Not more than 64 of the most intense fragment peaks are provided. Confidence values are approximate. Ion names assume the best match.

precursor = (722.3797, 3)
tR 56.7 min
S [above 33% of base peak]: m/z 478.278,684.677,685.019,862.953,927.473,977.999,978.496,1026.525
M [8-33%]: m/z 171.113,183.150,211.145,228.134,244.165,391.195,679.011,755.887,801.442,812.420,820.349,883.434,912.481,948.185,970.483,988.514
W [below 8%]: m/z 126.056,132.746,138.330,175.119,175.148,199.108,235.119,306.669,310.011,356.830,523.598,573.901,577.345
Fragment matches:
y1 175.12
a2 183.15
b2 211.15
y3 391.20
y12²⁺ 755.89
y14²⁺ 862.95
y15²⁺ 927.47
y16²⁺ 978.00
y16²⁺ isotope 978.50
y17²⁺ 1026.53
Putative peptide: LPTETLQELLDLHRDSER
Posterior probability: 0.99
Alternative assignments: none
PTMs: none
Chemical formula: C92H153N27O33
Theoretical neutral mass: 2164.1124 Da
Matched intensity: 47%
Bond coverage: 7 of 17
Precursor neutral mass: 2164.117 Da

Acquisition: The sample is from Homo sapiens. Fragmented using HCD.